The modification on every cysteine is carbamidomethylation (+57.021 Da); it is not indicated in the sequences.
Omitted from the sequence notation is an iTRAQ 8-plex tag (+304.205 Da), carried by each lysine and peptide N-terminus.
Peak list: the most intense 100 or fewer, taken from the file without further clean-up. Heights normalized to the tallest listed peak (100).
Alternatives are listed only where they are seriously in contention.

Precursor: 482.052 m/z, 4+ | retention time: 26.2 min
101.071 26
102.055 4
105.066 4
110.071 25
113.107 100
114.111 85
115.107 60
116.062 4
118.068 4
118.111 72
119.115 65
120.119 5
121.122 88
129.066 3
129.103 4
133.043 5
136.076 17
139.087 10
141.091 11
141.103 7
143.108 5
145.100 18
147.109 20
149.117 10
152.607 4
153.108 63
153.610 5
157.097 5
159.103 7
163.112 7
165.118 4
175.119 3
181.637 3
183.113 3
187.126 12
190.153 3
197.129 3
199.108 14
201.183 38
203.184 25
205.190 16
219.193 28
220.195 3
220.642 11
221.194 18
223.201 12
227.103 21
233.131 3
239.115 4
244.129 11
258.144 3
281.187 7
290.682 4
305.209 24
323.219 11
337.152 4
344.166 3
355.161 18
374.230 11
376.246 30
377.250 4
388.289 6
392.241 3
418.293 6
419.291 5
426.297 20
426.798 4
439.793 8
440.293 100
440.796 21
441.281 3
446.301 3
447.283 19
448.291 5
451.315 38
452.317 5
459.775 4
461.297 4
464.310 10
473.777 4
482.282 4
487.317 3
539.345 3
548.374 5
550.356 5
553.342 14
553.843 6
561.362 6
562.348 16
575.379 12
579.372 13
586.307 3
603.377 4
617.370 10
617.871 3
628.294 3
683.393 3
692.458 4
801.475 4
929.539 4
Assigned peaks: 451.315 (y1 +K), 579.372 (y2 +Q), 692.458 (y3 +I), 376.246 (b1 +A), 447.283 (b2 +A), 440.293 (b3^2+ +K), 553.342 (b5^2+ +PE), 617.370 (b6^2+ +Q), 561.362 (y2-H2O), 562.348 (y2-NH3), 419.291 (a2), 355.161 (int. PEQ), 101.071 (imm Q), 102.055 (imm E), 305.209 (tag ion), 113.107 (reporter ion), 114.111 (reporter ion), 115.107 (reporter ion), 118.111 (reporter ion), 119.115 (reporter ion), 120.119 (reporter ion), 121.122 (reporter ion), 377.250 (b1 13C), 440.796 (b3^2+ 13C), 448.291 (b2 13C), 452.317 (y1 13C), 553.843 (b5^2+ 13C), 617.871 (b6^2+ 13C)
Peptide: AAKPEQIQK, 0.99
Mods: only the fixed ones; Molecular formula: C65[13C]21H149N22[15N]3O23; Calculated monoisotopic mass: 1924.1874 Da; Matched intensity: 57%; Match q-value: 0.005; Observed mass: 1924.179 Da

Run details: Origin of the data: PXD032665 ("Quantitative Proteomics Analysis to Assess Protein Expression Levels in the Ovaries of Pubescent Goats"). The material is from Capra hircus. The peptides come from proteins digested with trypsin. Instrument of acquisition: Q Exactive HF.